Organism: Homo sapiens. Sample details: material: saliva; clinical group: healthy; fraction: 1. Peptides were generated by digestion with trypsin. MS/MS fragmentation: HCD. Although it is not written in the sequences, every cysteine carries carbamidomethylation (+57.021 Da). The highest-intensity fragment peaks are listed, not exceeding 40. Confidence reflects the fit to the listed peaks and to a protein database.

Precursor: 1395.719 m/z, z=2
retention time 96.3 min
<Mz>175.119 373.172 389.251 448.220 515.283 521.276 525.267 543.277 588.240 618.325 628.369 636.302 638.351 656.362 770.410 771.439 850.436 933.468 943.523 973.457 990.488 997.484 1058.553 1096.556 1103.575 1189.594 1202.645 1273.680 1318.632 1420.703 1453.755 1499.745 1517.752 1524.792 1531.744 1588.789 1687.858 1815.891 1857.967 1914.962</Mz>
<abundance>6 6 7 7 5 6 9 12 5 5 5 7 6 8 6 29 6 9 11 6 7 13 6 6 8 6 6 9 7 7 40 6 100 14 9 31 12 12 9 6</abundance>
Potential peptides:
1. IDSVAGINYGLVAPPATTAETLDVQM(ox)K	highly likely, 90%
PTMs: oxidation on M26
Formula: C122H200N30O42S
Share of listed intensity explained: 73%
Cleavages seen: 12 of 26
Source protein: Bactericidal permeability-increasing protein (BPI, P17213)
Location: 230-256
Precursor neutral mass: 2789.423 Da
Peak identities: [(521.28, "y4+"), (636.30, "y5+"), (850.44, "y7+"), (1420.70, "y13+"), (1517.75, "y14+"), (1588.79, "y15+"), (1687.86, "y16+"), (1857.97, "y18+"), (543.28, "b6+"), (656.36, "b7+"), (770.41, "b8+"), (933.47, "b9+"), (990.49, "b10+"), (1103.58, "b11+"), (1202.65, "b12+"), (1273.68, "b13+"), (1453.76, "y14-CH4SO+"), (1499.75, "y14-H2O+"), (1524.79, "y15-CH4SO+"), (525.27, "b6-H2O+"), (638.35, "b7-H2O+"), (973.46, "b10-NH3+"), (515.28, "a6+"), (628.37, "a7+"), (373.17, "internal DSVA"), (448.22, "internal GINY")]